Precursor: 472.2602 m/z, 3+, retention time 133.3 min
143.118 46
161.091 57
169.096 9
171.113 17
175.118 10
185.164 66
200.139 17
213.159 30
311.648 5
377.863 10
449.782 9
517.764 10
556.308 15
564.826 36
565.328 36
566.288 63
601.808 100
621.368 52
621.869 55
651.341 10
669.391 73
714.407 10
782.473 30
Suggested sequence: LVAPAIIDMC[Carbamidomethyl]RR [99%]
Calculated monoisotopic mass: 1413.7585 Da | Mass error: +0.2 ppm | Backbone bonds with an ion: 6 of 11 | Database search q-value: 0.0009 | Neutral mass: 1413.759 Da | Order not shown by the fragments: A5-D8, M9-R11
Fragment ions: y(1) 175.118, a(2) 185.164, b(2) 213.159, y(4) 2+ 311.648, y(9) 3+ 377.863, y(8) 2+ 517.764, y(9) 2+ 566.288, y(10) 2+ 601.808, y(11) 2+ 651.341

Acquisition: The origin of the sample is Pseudomonas putida KT2440. Sample conditions: strain: PaW85 (KT2440 isogenic); material: whole cells; genotype: wild type; medium: M9 glucose + casamino acids; time: mid-log phase. Proteins were subjected to digestion with trypsin. Recorded on LTQ Orbitrap XL.